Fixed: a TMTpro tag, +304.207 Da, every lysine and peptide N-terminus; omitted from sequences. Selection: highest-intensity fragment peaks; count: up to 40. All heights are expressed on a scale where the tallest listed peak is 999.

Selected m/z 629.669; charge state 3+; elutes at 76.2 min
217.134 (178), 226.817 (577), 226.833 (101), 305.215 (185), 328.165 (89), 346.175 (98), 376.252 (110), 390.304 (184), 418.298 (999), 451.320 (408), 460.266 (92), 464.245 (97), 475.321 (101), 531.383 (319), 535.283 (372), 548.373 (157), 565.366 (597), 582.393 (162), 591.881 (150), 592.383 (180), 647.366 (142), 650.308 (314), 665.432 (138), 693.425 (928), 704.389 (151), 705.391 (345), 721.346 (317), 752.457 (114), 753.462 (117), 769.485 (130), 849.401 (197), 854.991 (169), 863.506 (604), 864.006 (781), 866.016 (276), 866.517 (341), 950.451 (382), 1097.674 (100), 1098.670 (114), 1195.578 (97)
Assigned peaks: 464.245 y4, 535.283 y5, 650.308 y6, 721.346 y7, 849.401 y8, 950.451 y9, 418.298 b1, 565.366 b2, 693.425 b3, 346.175 y3-NH3, 390.304 a1, 665.432 a3, 305.215 cleaved tag
Proposed peptide: LFQPFTQADATSTR
Match confidence: firm
Modifications: only the fixed ones
Elemental formula: C78[13C]7H132N20[15N]2O26
Theoretical neutral mass: 1885.9859 Da
Cleavages seen: 9 of 13
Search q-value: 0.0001
Taxon: Bdellovibrio bacteriovorus
Neutral mass: 1885.985 Da

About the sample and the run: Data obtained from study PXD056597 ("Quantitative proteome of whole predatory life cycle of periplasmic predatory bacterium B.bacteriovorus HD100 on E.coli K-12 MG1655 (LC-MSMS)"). The biological source of the sample is Bdellovibrio bacteriovorus HD100. Experimental condition: strain: HD100 and K-12 MG1655; material: cell pellet; genotype: wild type; medium: Ca/HEPES buffer. Protease for the digest: trypsin. Instrument for these spectra: Orbitrap Fusion Lumos.